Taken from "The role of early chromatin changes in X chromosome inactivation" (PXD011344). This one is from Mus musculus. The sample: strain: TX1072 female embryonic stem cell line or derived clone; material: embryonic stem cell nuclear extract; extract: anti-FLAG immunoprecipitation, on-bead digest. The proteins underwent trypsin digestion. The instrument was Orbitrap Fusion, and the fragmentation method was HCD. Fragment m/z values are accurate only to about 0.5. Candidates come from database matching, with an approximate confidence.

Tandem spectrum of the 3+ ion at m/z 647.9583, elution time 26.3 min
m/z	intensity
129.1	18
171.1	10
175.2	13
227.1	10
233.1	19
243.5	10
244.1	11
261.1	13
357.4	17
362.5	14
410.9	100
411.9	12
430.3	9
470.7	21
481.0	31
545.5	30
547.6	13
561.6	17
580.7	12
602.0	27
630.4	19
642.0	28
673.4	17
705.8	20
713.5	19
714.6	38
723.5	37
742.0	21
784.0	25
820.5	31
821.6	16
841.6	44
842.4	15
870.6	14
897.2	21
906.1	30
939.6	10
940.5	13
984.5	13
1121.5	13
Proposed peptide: MEDGVGC[+47.9847]LETAEEAKRR 85%
Backbone bonds with an ion: 9 of 16
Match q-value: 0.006
Protein's organism: Mus musculus
Measured neutral mass: 1940.853 Da
Order not fixed by the main ion series: G4-V5, G6-C7, A11-R16
Peaks accounted for:
m/z 841.6: y15++
m/z 481.0: y8++
m/z 906.1: y16++
m/z 545.5: y9++
m/z 602.0: y10++
m/z 784.0: y14++
m/z 705.8: y12++
m/z 233.1: a2
m/z 561.6: y15+++
m/z 842.4: y7-NH3
m/z 261.1: b2
m/z 175.2: y1
m/z 430.3: y7++